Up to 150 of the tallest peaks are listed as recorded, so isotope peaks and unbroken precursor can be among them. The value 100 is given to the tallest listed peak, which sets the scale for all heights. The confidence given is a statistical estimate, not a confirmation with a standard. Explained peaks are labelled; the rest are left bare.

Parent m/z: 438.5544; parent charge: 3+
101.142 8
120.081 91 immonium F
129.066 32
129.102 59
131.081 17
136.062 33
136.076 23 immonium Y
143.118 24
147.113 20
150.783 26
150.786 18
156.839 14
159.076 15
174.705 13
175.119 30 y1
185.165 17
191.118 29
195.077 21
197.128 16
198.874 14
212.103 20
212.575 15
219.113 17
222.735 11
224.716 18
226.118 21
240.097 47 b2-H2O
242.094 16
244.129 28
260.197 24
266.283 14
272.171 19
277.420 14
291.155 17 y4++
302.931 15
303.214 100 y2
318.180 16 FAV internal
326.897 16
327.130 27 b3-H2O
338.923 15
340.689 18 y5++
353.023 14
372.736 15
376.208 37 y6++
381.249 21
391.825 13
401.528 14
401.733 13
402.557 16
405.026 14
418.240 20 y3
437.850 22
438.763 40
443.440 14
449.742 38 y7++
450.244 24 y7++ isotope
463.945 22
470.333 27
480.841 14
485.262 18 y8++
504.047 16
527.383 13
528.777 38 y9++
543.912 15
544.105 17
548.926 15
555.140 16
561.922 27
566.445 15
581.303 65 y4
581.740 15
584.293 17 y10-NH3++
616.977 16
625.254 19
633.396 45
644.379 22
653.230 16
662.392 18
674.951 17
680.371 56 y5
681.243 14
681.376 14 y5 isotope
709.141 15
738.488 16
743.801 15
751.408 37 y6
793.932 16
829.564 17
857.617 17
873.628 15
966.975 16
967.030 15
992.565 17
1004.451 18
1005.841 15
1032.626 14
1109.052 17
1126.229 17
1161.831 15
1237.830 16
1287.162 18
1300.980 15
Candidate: EQSAFAVYDKR
Chance of being right: 99%
Mods: none
Elemental formula: C58H88N16O19
Matched intensity: 33%
Cleavages seen: 9 of 10
Source protein: RRM domain-containing protein (CHLRE_02g101950v5, A0A2K3E2C0)
Residues the ladder does not order: E1-Q2

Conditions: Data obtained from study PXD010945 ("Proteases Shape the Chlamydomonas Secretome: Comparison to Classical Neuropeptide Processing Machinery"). organism=Chlamydomonas reinhardtii. The sample: material: soluble secretome of mating gametes; extract: SDS-PAGE gel slice, tryptic digest. Proteolysis was carried out with trypsin. MS used: Orbitrap Fusion.